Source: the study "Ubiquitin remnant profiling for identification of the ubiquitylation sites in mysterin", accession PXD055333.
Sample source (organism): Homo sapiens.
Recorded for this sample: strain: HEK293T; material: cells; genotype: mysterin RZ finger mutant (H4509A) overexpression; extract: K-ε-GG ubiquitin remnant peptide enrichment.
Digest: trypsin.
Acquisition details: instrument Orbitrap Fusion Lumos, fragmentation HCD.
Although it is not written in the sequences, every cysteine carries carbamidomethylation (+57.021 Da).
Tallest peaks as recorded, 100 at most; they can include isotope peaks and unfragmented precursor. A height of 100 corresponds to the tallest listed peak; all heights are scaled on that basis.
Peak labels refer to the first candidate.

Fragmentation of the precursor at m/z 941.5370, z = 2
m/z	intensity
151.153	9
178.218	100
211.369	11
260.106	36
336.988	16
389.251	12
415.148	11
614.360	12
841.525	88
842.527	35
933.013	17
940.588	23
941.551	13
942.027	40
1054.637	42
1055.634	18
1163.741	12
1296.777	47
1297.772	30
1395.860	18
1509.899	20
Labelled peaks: 841.525: y(6), 1296.777: y(9), 1054.637: y(8), 260.106: b(2), 842.527: y(6) M+1, 1297.772: y(9) M+1, 1509.899: y(11), 1055.634: y(8) M+1, 1395.860: y(10), 389.251: y(3), 614.360: y(4)-NH3
Matches:
- MQLNVK[GG]NVPLK[GG]TIR 0.90
Chemical formula: C81H144N26O23S | Error: -1.3 ppm | Cleavages seen: 7 of 13 | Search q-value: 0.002